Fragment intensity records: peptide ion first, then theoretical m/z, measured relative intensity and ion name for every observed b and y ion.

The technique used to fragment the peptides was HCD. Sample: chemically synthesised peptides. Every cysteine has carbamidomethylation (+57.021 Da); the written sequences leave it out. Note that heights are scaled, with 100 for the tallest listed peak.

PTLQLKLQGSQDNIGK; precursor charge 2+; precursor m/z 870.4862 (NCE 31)
<pre>
(147.113 11) = y1
(199.108 11) = b2
(204.134 50) = y2
(312.192 11) = b3
(317.218 11) = y3
(431.261 11) = y4
(440.250 61) = b4
(553.334 50) = b5
(655.359 11) = b12++
(681.429 17) = b6
(712.381 28) = b13++
(761.379 11) = y7
(768.923 11) = b14++
(771.436 11) = y14++
(794.513 39) = b7
(818.400 56) = y8
(922.572 11) = b8
(946.459 17) = y9
(1059.543 100) = y10
(1187.638 33) = y11
(1300.722 11) = y12
</pre>

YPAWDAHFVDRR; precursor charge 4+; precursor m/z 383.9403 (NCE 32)
<pre>
(166.114 30) = y2++
(175.119 52) = y1
(223.627 2) = y3++
(261.123 5) = b2
(273.161 5) = y4++
(277.152 29) = y6+++
(300.831 13) = y7+++
(331.220 45) = y2
(332.160 2) = b3
(339.174 2) = y8+++
(346.696 45) = y5++
(401.200 2) = y9+++
(415.225 30) = y6++
(446.247 3) = y3
(450.744 100) = y7++
(457.230 2) = y11+++
(508.257 81) = y8++
(545.315 4) = y4
(601.297 57) = y9++
(636.815 52) = y10++
(692.384 6) = y5
</pre>

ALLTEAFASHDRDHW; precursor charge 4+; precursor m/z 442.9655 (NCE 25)
<pre>
(185.128 39) = b2
(205.097 10) = y1
(298.213 5) = b3
(341.818 4) = y8+++
(342.156 11) = y2
(390.841 12) = y9+++
(399.260 5) = b4
(414.520 3) = y10+++
(433.189 9) = y6++
(476.705 27) = y7++
(491.216 18) = y12+++
(512.223 65) = y8++
(528.911 16) = y13+++
(585.757 59) = y9++
(599.340 4) = b6
(613.284 5) = y4
(621.276 84) = y10++
(685.797 100) = y11++
(728.311 6) = y5
(736.321 84) = y12++
(792.863 3) = y13++
(865.370 3) = y6
(952.402 4) = y7
(1023.439 3) = y8
</pre>

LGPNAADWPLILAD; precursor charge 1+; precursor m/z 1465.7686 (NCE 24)
<pre>
(524.283 5) = b6
(639.310 10) = b7
(641.387 33) = y6
(825.389 79) = b8
(827.466 38) = y7
(922.442 5) = b9
(942.493 5) = y8
(1013.530 3) = y9
(1035.526 24) = b10
(1084.567 2) = y10
(1148.610 100) = b11
(1261.694 68) = b12
(1295.663 11) = y12
(1332.731 46) = b13
</pre>

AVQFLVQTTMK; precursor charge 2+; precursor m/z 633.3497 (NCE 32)
<pre>
(147.113 18) = y1
(171.113 42) = b2
(278.153 12) = y2
(299.171 65) = b3
(354.191 3) = y6++
(379.201 18) = y3
(410.733 3) = y7++
(446.240 18) = b4
(480.249 39) = y4
(548.297 3) = y9++
(559.324 10) = b5
(608.307 57) = y5
(658.392 3) = b6
(707.376 89) = y6
(820.460 72) = y7
(967.528 100) = y8
(1095.587 32) = y9
</pre>

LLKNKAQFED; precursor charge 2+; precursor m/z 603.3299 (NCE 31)
<pre>
(134.045 7) = y1
(227.175 39) = b2
(263.087 9) = y2
(355.270 4) = b3
(410.156 23) = y3
(469.313 10) = b4
(472.290 15) = b8++
(490.246 100) = y8++
(536.811 41) = b9++
(538.214 5) = y4
(546.788 47) = y9++
(597.408 9) = b5
(668.445 9) = b6
(737.346 13) = y6
(796.504 19) = b7
(851.389 57) = y7
(943.572 11) = b8
(979.484 83) = y8
</pre>

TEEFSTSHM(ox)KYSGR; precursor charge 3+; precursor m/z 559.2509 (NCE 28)
<pre>
(231.098 44) = b2
(319.172 2) = y3
(360.140 13) = b3
(379.187 3) = y6++
(447.716 3) = y7++
(482.236 4) = y4
(491.232 5) = y8++
(541.756 8) = y9++
(585.272 30) = y10++
(610.331 2) = y5
(658.806 43) = y11++
(723.328 100) = y12++
(757.366 2) = y6
(787.849 12) = y13++
</pre>

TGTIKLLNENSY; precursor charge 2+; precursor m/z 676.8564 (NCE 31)
<pre>
(159.076 32) = b2
(182.081 70) = y1
(260.124 49) = b3
(269.113 100) = y2
(373.208 23) = b4
(383.156 16) = y3
(485.782 11) = b9++
(501.303 15) = b5
(542.803 10) = b10++
(547.298 3) = y9++
(586.320 40) = b11++
(614.387 51) = b6
(626.242 7) = y5
(727.471 67) = b7
(841.514 33) = b8
(970.557 49) = b9
(980.505 21) = y8
(1084.600 29) = b10
(1093.589 12) = y9
(1171.632 8) = b11
</pre>

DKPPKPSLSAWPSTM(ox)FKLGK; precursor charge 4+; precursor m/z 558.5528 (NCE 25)
<pre>
(147.113 1) = y1
(204.134 1) = y2
(244.129 15) = b2
(342.188 1) = y9+++
(403.221 1) = b11+++
(420.736 2) = y7++
(432.253 1) = b8++
(498.265 2) = b14+++
(511.287 2) = b10++
(512.778 27) = y9++
(555.961 7) = y15+++
(566.330 2) = b5
(592.382 3) = y5
(604.327 8) = b11++
(605.818 7) = y10++
(631.010 3) = y17+++
(641.337 2) = y11++
(663.361 100) = y18+++
(684.853 4) = y12++
(739.417 2) = y6
(784.911 1) = y14++
(833.437 3) = y15++
(840.465 2) = y7
(927.497 2) = y8
(1021.568 1) = b10
(1024.550 4) = y9
</pre>